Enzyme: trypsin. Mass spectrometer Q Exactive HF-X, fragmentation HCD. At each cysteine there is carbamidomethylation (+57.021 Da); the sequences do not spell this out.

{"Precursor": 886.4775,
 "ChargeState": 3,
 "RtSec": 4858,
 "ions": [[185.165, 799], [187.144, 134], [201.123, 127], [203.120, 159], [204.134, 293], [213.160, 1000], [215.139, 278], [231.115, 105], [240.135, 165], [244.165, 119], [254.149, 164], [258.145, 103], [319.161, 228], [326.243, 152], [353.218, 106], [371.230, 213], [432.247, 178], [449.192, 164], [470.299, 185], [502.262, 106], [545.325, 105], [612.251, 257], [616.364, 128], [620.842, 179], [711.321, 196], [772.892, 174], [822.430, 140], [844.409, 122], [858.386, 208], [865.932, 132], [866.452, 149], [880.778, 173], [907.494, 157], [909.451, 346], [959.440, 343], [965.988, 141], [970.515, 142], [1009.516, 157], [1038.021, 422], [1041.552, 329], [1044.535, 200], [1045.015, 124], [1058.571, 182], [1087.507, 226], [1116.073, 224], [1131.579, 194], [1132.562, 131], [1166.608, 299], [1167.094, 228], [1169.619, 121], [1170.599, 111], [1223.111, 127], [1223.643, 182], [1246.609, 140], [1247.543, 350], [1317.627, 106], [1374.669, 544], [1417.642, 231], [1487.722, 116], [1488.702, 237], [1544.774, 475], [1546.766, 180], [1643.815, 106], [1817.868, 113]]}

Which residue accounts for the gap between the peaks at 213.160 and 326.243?
With a residue mass of 113.084, leucine or isoleucine (L/I) matches the gap of 113.083.

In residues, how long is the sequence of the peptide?
Residues: 27.

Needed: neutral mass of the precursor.
First m/z − 1.00728, then × 3: 2656.411 Da.

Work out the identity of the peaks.
| m/z | ion |
|---|---|
| 204.134 | y2 +GK |
| 319.161 | y3 +D |
| 432.247 | y4 +L |
| 545.325 | y5 +L |
| 616.364 | y6 +A |
| 907.494 | y8 +YQ |
| 1044.535 | y9 +H |
| 1131.579 | y10 +S |
| 1246.609 | y11 +D |
| 1317.627 | y12 +A |
| 1374.669 | y13 +G |
| 1487.722 | y14 +I |
| 1544.774 | y15 +G |
| 772.892 | y15++ |
| 1643.815 | y16 +V |
| 822.430 | y16++ |
| 865.932 | y17++ +S |
| 1817.868 | y18 +S |
| 909.451 | y18++ |
| 965.988 | y19++ +L |
| 1009.516 | y20++ +S |
| 1038.021 | y21++ +G |
| 1116.073 | y23++ +GV |
| 1166.608 | y24++ +T |
| 1223.111 | y25++ +I |
| 213.160 | b2 +IV |
| 326.243 | b3 +I |
| 185.165 | a2 |
| 187.144 | internal IT-CO |
| 201.123 | internal SL |
| 215.139 | internal IT |
| 240.135 | internal TGV-H2O |
| 258.145 | internal TGV |
| 371.230 | internal VITG |

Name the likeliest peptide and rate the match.
IVITGVGSLSSVGIGADSHYQALLDGK
Conf.: almost certain, 99%
Lower-ranked matches: none

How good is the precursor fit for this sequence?
Compared with the calculated m/z (886.4763), the error amounts to +1.3 ppm.

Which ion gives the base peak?
m/z 213.160 is b2: the first 2 residues (IV), charge 1+.